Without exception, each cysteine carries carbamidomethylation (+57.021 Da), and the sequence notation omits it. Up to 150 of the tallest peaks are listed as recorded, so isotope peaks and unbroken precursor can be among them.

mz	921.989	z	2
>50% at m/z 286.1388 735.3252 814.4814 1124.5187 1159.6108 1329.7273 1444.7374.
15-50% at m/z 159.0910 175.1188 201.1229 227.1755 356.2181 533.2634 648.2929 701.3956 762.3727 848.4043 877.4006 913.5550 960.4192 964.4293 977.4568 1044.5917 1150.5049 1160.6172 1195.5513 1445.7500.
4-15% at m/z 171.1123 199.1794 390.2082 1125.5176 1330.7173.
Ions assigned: y1 = 175.1188; y6 = 701.3956; y7 = 814.4814; y8 = 913.5550; y9 = 1044.5917; y10 = 1159.6108; y12 = 1329.7273; y13 = 1444.7374; b2 = 171.1123; b3 = 286.1388; y10 isotope = 1160.6172; y13 isotope = 1445.7500
Putative peptide: GLDIDGLDMVINVELAR (confident)
Measured neutral mass: 1841.963 Da
Order not fixed by the main ion series: G1-L2, G6-L7, N12-A16

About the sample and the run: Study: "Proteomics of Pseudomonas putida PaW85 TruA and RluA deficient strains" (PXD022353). Sample organism: Pseudomonas putida KT2440. Sample details: strain: PaW85 (KT2440 isogenic); material: whole cells; genotype: rluA deletion; medium: M9 glucose + casamino acids; time: mid-log phase. The peptides result from digestion with trypsin. Instrument for these spectra: LTQ Orbitrap XL.